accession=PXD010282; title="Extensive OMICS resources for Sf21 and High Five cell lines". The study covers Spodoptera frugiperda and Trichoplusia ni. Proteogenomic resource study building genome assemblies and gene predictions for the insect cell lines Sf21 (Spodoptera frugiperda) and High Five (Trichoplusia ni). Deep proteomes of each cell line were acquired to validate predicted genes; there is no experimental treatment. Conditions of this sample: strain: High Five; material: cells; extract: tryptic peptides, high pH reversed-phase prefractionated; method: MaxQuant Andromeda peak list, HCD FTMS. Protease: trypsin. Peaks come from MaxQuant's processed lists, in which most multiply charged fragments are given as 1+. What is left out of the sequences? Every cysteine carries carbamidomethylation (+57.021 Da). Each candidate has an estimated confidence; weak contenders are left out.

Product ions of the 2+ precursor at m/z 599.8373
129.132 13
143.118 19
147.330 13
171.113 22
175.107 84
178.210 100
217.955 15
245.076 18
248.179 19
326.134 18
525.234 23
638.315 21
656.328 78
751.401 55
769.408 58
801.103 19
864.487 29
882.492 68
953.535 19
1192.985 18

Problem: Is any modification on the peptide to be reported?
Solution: Negative.

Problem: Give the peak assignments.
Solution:
m/z 175.11: y2
m/z 245.08: b2
m/z 656.33: b6
m/z 769.41: b7
m/z 882.49: b8
m/z 953.54: b9
m/z 326.13: b3-H2O
m/z 525.23: b5-H2O
m/z 638.32: b6-H2O
m/z 751.40: b7-H2O
m/z 864.49: b8-H2O
m/z 143.12: int(VA-CO)
m/z 171.11: int(VA)

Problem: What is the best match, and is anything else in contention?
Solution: EDVAQLLLAAVG [99%]

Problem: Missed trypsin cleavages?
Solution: No missed sites.

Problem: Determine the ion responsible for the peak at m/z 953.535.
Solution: What appears at m/z 953.535 is b9, namely the first 9 residues (EDVAQLLLA), charge 1+.

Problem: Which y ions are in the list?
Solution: y2.

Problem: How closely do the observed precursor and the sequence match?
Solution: The m/z calculates to 599.8375, so the error is -0.4 ppm.